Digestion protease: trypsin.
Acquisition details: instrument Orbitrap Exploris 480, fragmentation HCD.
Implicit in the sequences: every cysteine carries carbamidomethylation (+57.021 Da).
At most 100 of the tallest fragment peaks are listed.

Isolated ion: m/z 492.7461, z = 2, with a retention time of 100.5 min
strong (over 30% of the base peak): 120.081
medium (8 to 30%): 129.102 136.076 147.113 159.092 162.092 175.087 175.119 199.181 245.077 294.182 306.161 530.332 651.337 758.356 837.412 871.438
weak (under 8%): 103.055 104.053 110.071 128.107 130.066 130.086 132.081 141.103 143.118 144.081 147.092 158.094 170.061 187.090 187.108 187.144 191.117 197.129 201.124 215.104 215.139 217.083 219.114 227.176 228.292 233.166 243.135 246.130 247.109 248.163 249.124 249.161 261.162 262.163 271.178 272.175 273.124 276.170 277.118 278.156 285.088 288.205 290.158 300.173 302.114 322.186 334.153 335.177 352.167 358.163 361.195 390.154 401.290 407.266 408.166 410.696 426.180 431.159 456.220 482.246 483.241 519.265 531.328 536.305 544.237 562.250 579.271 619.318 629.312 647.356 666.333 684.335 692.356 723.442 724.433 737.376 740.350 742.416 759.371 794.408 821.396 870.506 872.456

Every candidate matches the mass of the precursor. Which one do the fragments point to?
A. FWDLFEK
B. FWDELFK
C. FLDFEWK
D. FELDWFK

Candidate B. Matching b and y ions: 5 for A, 7 for B, 3 for C and 4 for D.

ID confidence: 99%
Annotation: 120.081: F immonium, 129.102: y1-H2O, 130.086: y1-NH3, 147.113: y1, 159.092: W immonium, 276.170: y2-H2O, 294.182: y2, 306.161: a2, 334.153: b2, 358.163: int DEL, 407.266: y3, 410.696: y6-NH3++, 431.159: int WDE, 536.305: y4, 544.237: int WDEL, 651.337: y5, 837.412: y6